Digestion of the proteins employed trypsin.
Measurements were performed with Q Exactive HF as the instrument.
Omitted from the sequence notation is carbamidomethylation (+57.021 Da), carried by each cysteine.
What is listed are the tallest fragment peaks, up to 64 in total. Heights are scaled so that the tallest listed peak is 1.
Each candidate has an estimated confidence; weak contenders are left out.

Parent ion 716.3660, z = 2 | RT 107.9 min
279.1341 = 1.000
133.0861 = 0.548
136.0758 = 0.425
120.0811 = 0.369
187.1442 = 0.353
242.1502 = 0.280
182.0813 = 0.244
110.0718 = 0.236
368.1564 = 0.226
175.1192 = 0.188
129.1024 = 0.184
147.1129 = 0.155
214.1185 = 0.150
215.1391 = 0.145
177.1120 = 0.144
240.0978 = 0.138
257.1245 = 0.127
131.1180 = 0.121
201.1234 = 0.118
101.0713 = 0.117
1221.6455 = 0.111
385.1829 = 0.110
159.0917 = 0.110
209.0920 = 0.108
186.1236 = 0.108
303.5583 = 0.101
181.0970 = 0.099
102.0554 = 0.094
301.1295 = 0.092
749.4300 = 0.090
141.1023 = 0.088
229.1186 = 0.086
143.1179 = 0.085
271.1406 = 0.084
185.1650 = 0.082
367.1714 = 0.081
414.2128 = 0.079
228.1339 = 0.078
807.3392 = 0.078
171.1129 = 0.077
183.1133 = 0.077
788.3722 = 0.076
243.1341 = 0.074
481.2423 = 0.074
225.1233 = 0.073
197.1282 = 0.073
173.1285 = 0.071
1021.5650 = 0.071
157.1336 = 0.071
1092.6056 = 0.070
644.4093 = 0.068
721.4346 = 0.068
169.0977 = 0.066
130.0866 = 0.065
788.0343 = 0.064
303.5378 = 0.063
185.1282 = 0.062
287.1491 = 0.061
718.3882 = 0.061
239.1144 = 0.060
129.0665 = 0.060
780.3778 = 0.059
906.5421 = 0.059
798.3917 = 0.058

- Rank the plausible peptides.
  - QQQIWNLIEPY (confidence 99%)

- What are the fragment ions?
  279.1341 = y2, 136.0758 = imm Y, 182.0813 = y1, 368.1564 = b3-NH3, 240.0978 = b2-NH3, 257.1245 = b2, 101.0713 = a1, 385.1829 = b3, 159.0917 = imm W, 102.0554 = imm E, 367.1714 = b3-H2O, 414.2128 = internal-IWN, 481.2423 = b4-NH3, 239.1144 = b2-H2O, 780.3778 = b6-H2O, 798.3917 = b6